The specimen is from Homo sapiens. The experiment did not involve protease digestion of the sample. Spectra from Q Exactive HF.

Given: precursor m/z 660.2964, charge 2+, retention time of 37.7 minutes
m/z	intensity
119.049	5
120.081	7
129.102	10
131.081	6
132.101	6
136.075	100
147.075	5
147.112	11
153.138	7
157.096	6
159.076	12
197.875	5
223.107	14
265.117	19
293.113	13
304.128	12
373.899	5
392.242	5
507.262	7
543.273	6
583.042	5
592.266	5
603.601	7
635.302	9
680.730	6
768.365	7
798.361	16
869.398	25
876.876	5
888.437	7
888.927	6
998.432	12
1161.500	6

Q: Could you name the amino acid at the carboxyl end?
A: K, lysine.

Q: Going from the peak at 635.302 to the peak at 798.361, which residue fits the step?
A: The residue mass of tyrosine (Y) is 163.063, which matches the gap of 163.059.

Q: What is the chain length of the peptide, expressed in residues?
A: Residue count: 11.

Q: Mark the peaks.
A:
m/z 147.112: y1
m/z 635.302: y5
m/z 798.361: y6
m/z 869.398: y7
m/z 998.432: y8
m/z 1161.500: y9
m/z 159.076: b2
m/z 129.102: y1-H2O
m/z 304.128: b3-H2O
m/z 131.081: a2
m/z 265.117: int YE-CO
m/z 293.113: int YE
m/z 136.075: imm(Y)

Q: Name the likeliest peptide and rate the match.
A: ASYEAYEDLMK (confident, 99%)

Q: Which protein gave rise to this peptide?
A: Tyrosine-protein phosphatase non-receptor type 23 (PTPN23, Q9H3S7), residues 660 to 670.

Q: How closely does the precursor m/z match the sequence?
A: The calculated value is m/z 660.2948, and the resulting error is +2.4 ppm.

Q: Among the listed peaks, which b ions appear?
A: b2.

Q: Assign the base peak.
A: The ion imm(Y) accounts for m/z 136.075: the immonium ion of tyrosine.